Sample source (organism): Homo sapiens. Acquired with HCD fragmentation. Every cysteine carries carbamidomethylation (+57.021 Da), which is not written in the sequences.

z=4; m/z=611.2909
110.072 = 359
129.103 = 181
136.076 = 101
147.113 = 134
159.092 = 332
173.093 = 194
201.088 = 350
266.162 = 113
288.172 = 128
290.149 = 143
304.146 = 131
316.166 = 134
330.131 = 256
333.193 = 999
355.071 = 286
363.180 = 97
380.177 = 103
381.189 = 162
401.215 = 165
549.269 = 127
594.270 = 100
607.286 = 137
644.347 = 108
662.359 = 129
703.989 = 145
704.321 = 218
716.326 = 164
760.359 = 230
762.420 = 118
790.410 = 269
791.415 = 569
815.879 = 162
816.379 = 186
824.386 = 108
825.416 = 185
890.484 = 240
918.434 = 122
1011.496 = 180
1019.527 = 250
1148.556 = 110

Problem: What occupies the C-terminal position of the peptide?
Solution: Lysine [K].

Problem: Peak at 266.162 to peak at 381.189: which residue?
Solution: That is a gap of 115.027, so it matches aspartate (D) (residue mass 115.027).

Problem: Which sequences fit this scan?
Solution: HKDPESTQFSHHWYLTDWK [very high]

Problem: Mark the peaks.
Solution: 147.113 -> y_1 +K, 333.193 -> y_2 +W, 549.269 -> y_4 +TD, 662.359 -> y_5 +L, 825.416 -> y_6 +Y, 1011.496 -> y_7 +W, 1148.556 -> y_8 +H, 760.359 -> y_11^2+ +FSH, 824.386 -> y_12^2+ +Q, 918.434 -> y_14^2+ +ST, 266.162 -> b_2 +HK, 381.189 -> b_3 +D, 607.286 -> b_5 +PE, 304.146 -> b_5^2+, 716.326 -> b_12^2+, 594.270 -> b_14^3+ +WY, 703.989 -> b_17^3+ +LTD, 129.103 -> y_1-H2O, 316.166 -> y_2-NH3, 644.347 -> y_5-H2O, 815.879 -> y_12-NH3^2+, 363.180 -> b_3-H2O, 110.072 -> imm. H, 136.076 -> imm. Y, 159.092 -> imm. W, 704.321 -> b_17^3+ isotope, 816.379 -> y_12-NH3^2+ isotope

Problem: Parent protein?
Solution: NHS-like protein 2 (NHSL2, Q5HYW2), residues 626 to 644.

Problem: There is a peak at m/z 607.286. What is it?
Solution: The ion at m/z 607.286 is b_5, corresponding to the first 5 residues (HKDPE), charge 1+.

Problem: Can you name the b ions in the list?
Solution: b2, b3, b5, b12, b14 and b17.

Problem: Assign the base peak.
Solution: The ion observed at m/z 333.193 is y_2. It represents the last 2 residues (WK), charge 1+.